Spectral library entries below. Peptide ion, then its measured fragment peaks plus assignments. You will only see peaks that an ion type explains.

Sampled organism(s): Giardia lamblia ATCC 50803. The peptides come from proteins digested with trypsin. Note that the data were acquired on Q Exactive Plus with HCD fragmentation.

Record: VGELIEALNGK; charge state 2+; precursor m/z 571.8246
> 84.045;64 (Imm-E-H2O)
> 84.081;69 (Imm-K-NH3)
> 86.097;999 (Imm-L/I)
> 87.056;34 (Imm-N)
> 102.055;104 (Imm-E)
> 129.102;168 (a2)
> 130.086;52 (y1-NH3)
> 147.113;103 (y1)
> 157.097;154 (b2)
> 187.107;17 (y2-NH3)
> 204.134;19 (y2)
> 286.139;190 (b3)
> 300.155;77 (internal GEL)
> 301.151;14 (y3-NH3)
> 314.172;18 (internal IEA)
> 318.177;58 (y3)
> 371.231;45 (a4)
> 399.224;56 (b4)
> 431.258;28 (y4)
> 502.300;71 (y5)
> 613.324;16 (y6-H2O)
> 631.341;151 (y6)
> 744.422;134 (y7)
> 857.514;75 (y8)
> 1043.565;35 (y10)
How sure: confident, 99%

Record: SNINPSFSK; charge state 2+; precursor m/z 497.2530
> 70.066;146 (Imm-P)
> 84.081;132 (Imm-K-NH3)
> 86.097;999 (Imm-L/I)
> 87.056;40 (Imm-N)
> 120.081;60 (Imm-F)
> 129.102;214 (y1-H2O)
> 130.086;41 (y1-NH3)
> 147.113;127 (y1)
> 157.096;14 (internal PS-CO)
> 174.087;33 (a2)
> 185.056;70 (b2-NH3)
> 185.092;27 (internal PS)
> 200.139;51 (internal NI-CO)
> 202.082;464 (b2)
> 228.135;57 (internal NI)
> 234.144;33 (y2)
> 298.139;26 (b3-NH3)
> 315.166;50 (b3)
> 381.214;49 (y3)
> 468.245;37 (y4)
> 547.284;31 (y5-H2O)
> 565.299;302 (y5)
> 662.311;75 (y6-NH3)
> 679.348;198 (y6)
> 792.433;72 (y7)
How sure: confident, 99%

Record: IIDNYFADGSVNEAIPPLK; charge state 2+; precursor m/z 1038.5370
> 147.112;16 (y1)
> 183.150;12 (internal IP-CO)
> 199.180;90 (a2)
> 201.123;11 (internal ID-CO)
> 211.144;10 (internal IP)
> 227.175;46 (b2)
> 229.118;11 (internal ID)
> 230.077;61 (internal DN)
> 244.092;16 (internal NE)
> 250.119;11 (internal NY-CO)
> 278.113;12 (internal NY)
> 308.198;16 (internal IPP)
> 342.202;37 (b3)
> 343.160;17 (internal IDN)
> 357.248;65 (y3)
> 393.140;72 (internal DNY)
> 436.290;58 (y4-H2O)
> 454.302;999 (y4)
> 456.245;21 (b4)
> 506.224;47 (internal IDNY)
> 540.209;42 (internal DNYF)
> 567.384;15 (y5)
> 591.314;20 (a5)
> 602.282;20 (b5-NH3)
> 619.310;63 (b5)
> 820.382;12 (b7-NH3)
> 881.505;43 (y8)
> 980.581;14 (y9)
> 1067.608;16 (y10)
> 1124.635;66 (y11)
> 1239.669;92 (y12)
> 1310.701;122 (y13)
> 1420.658;40 (b13-H2O)
> 1457.767;133 (y14)
> 1509.696;13 (b14)
> 1620.814;11 (y15)
> 1849.890;14 (y17)
How sure: confident, 99%

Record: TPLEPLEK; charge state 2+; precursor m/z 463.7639
> 70.066;784 (Imm-P)
> 74.061;245 (a1)
> 84.045;124 (Imm-E-H2O)
> 84.081;139 (Imm-K-NH3)
> 86.097;999 (Imm-L/I)
> 101.108;16 (Imm-K)
> 102.055;81 (Imm-E)
> 129.102;232 (y1-H2O)
> 130.086;125 (y1-NH3)
> 147.113;261 (y1)
> 171.113;298 (a2)
> 181.096;39 (b2-H2O)
> 183.149;203 (internal PL-CO)
> 199.108;126 (b2)
> 211.144;158 (internal PL)
> 215.139;52 (internal LE-CO)
> 243.133;38 (internal LE)
> 258.145;53 (y2-H2O)
> 276.155;69 (y2)
> 294.182;50 (b3-H2O)
> 312.191;53 (b3)
> 340.186;138 (internal PLE)
> 389.237;19 (y3)
> 404.234;18 (y7-H2O 2+)
> 413.240;639 (y7 2+)
> 423.222;20 (b4-H2O)
> 441.236;51 (b4)
> 486.292;333 (y4)
> 550.323;16 (internal PLEPL)
> 597.324;89 (y5-H2O)
> 615.332;123 (y5)
> 651.369;27 (b6)
> 728.419;222 (y6)
> 825.469;53 (y7)
How sure: confident, 99%

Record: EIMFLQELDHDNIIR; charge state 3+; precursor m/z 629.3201
> 175.119;273 (y1)
> 200.139;20 (internal NI-CO)
> 201.124;88 (internal LD-CO)
> 215.139;999 (a2)
> 217.137;64 (internal IM-CO)
> 225.123;146 (b2-H2O)
> 228.134;38 (internal NI)
> 229.118;39 (internal LD)
> 230.114;46 (internal QE-CO)
> 233.164;180 (internal FL-CO)
> 242.150;157 (internal LQ)
> 243.134;318 (b2)
> 245.132;45 (internal IM)
> 251.121;312 (internal MF-CO)
> 258.109;106 (internal QE)
> 261.159;63 (internal FL)
> 279.116;221 (internal MF)
> 288.204;87 (y2)
> 356.162;253 (b3-H2O)
> 371.196;109 (internal LQE)
> 374.174;42 (b3)
> 384.213;112 (y6 2+)
> 389.218;62 (internal FLQ)
> 392.200;79 (internal IMF)
> 401.286;21 (y3)
> 441.726;76 (y7 2+)
> 498.264;100 (y8 2+)
> 503.229;73 (b4-H2O)
> 515.331;180 (y4)
> 518.260;43 (internal FLQE)
> 553.784;97 (y9-H2O 2+)
> 562.789;130 (y9 2+)
> 617.812;277 (y10-H2O 2+)
> 618.307;587 (y10-NH3 2+)
> 626.818;217 (y10 2+)
> 674.355;62 (y11-H2O 2+)
> 683.360;559 (y11 2+)
> 748.386;61 (y12-NH3 2+)
> 756.892;368 (y12 2+)
> 767.415;355 (y6)
> 813.907;37 (y13-NH3 2+)
> 822.414;242 (y13 2+)
> 882.442;256 (y7)
> 995.525;267 (y8)
> 1106.563;34 (y9-H2O)
> 1124.568;303 (y9)
> 1234.604;21 (y10-H2O)
> 1235.606;47 (y10-NH3)
> 1252.633;106 (y10)
> 1365.716;37 (y11)
How sure: confident, 99%

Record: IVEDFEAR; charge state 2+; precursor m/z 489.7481
> 72.081;191 (Imm-V)
> 84.045;38 (Imm-E-H2O)
> 86.097;999 (Imm-L/I)
> 88.040;27 (Imm-D)
> 102.055;49 (Imm-E)
> 120.081;125 (Imm-F)
> 158.092;14 (y1-NH3)
> 175.119;86 (y1)
> 185.165;391 (a2)
> 201.123;59 (internal VE-CO)
> 213.160;121 (b2)
> 229.116;30 (internal VE)
> 246.156;82 (y2)
> 277.118;16 (internal FE)
> 375.197;13 (y3)
> 522.267;93 (y4)
> 637.295;81 (y5)
> 748.326;22 (y6-H2O)
> 766.337;275 (y6)
> 865.408;68 (y7)
How sure: confident, 99%